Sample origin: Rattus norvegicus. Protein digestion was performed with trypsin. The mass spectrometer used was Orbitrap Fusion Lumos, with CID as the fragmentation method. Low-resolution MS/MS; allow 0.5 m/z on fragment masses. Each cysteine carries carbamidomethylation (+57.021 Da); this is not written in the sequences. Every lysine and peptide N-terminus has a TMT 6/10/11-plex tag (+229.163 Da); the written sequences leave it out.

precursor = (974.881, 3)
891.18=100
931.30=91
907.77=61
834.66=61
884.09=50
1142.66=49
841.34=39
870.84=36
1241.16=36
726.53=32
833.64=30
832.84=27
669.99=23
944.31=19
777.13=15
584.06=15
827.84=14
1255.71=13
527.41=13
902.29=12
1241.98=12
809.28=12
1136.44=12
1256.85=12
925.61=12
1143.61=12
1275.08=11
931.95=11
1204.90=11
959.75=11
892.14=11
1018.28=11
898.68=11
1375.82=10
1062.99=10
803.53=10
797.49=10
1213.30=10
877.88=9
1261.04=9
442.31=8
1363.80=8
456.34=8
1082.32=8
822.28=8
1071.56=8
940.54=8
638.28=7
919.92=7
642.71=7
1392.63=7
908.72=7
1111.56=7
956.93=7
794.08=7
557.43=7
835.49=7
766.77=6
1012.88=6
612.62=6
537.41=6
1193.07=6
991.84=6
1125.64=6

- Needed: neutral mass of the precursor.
  Multiplying (m/z − 1.00728) by 3 gives a neutral mass of 2921.621 Da.

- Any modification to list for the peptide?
  No reportable modification.

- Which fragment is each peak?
  944.31 → y8
1142.66 → y10
1255.71 → y11
456.34 → b5 2+
527.41 → b7 2+
584.06 → b8 2+
612.62 → b9 2+
669.99 → b10 2+
726.53 → b11 2+
777.13 → b12 2+
834.66 → b13 2+
891.18 → b14 2+
1071.56 → b17 2+
1136.44 → b18 2+
1204.90 → b19 2+
1261.04 → b20 2+
841.34 → b20 3+
884.09 → b21 3+
907.77 → b22 3+
1125.64 → y10-NH3
931.30 → b23 3+ or b15-NH3 2+
1143.61 → y10 iso1
1256.85 → y11 iso1

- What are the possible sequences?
  GKPAVAALGDLTDLPTYEHIQAAL (99%)